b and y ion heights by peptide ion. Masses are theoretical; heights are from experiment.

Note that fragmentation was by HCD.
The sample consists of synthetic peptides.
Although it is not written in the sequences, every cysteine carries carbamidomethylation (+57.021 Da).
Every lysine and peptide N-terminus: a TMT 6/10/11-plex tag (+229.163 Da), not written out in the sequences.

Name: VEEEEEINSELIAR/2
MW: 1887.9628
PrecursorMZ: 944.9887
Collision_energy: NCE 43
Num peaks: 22
175.119 77 y1
246.156 24 y2
329.239 47 b1
359.240 13 y3
458.281 50 b2
472.324 38 y4
587.324 31 b3
601.367 7 y5
688.399 24 y6
716.366 37 b4
802.442 11 y7
845.409 49 b5
915.526 24 y8
974.452 100 b6
1044.568 14 y9
1087.536 18 b7
1173.611 12 y10
1201.579 12 b8
1302.654 13 y11
1417.653 6 b10
1431.696 6 y12
1560.739 8 y13

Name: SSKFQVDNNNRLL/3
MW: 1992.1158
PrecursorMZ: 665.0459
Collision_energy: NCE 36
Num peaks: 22
132.102 4 y1
245.186 7 y2
317.202 12 b1
381.250 18 b3++
401.287 5 y3
404.234 5 b2
454.784 20 b4++
515.330 6 y4
518.813 57 b5++
568.347 29 b6++
625.861 100 b7++
629.373 5 y5
682.882 16 b8++
739.904 11 b9++
743.416 55 y6
795.452 3 y11++
796.925 12 b10++
838.968 8 y12++
858.443 15 y7
957.511 7 y8
1085.570 5 y9
1232.638 4 y10

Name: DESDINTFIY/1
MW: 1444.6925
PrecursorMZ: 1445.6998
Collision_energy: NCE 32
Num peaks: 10
345.197 10 b1
474.240 12 b2
561.272 7 b3
676.299 100 b4
789.383 29 b5
885.435 2 y7
903.426 44 b6
1004.473 36 b7
1151.542 32 b8
1264.626 18 b9